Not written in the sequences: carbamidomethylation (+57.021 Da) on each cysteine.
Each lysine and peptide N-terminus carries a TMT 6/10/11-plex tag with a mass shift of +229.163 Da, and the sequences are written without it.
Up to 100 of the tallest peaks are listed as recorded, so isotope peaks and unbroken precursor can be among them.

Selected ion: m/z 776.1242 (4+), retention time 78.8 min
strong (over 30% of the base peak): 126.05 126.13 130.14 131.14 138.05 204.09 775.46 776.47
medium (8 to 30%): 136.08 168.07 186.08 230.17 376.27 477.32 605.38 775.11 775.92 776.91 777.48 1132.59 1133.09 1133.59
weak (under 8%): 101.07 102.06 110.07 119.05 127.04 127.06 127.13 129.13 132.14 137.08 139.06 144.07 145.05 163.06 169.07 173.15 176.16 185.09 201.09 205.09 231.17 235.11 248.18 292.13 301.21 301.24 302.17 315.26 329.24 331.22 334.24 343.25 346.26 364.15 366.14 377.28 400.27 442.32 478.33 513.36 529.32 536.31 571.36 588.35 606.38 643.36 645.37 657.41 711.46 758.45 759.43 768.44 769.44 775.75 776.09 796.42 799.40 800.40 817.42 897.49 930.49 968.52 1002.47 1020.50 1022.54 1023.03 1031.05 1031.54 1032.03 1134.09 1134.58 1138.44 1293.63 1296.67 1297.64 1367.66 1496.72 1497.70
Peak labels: y1 +K 376.27, y2 +T 477.32, y3 +Q 605.38, y4 +Y 768.44, y5 +E 897.49, y6 +A 968.52, b1 +A 301.21, b3 +LD 529.32, b4 +N 643.36, b6 +SS 817.42, b7 +L 930.49, b10 +YAE 1293.63, y3-NH3 588.35, b6-H2O 799.40, ox HexNAc fragment 138.05, ox HexNAc fragment 144.07, ox HexNAc-2H2O 168.07, ox HexNAc-H2O 186.08, ox HexNAc 204.09, ox HexHexNAc 366.14, Y0++ 1031.05, Y1++ 1132.59, int. AE 201.09, int. YA 235.11, int. YQ 292.13, int. YAE 364.15, Imm-Q 101.07, Imm-E 102.06, Imm-Y 136.08, tag ion 230.17, reporter ion 126.13, reporter ion 127.13, reporter ion 129.13, reporter ion 130.14, reporter ion 131.14, reporter ion M+1 132.14, Imm-Y M+1 137.08, ox HexNAc fragment M+1 139.06, ox HexNAc-2H2O M+1 169.07, ox HexNAc M+1 205.09, tag ion M+1 231.17, y1 M+1 377.28, y2 M+1 478.33, b6-H2O M+1 800.40, Y1++ M+1 1133.09, Y1++ M+2 1133.59, Y1++ M+3 1134.09
Sequence: ALDNSSLYAEYQTK plus an N-glycan near 1038 Da; its composition is open, taking the precursor as the M+2 isotope peak (90%)

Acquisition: The sample originates from Equus caballus. Protease for the digest: trypsin. Tandem mass spectra were obtained on Q Exactive Plus.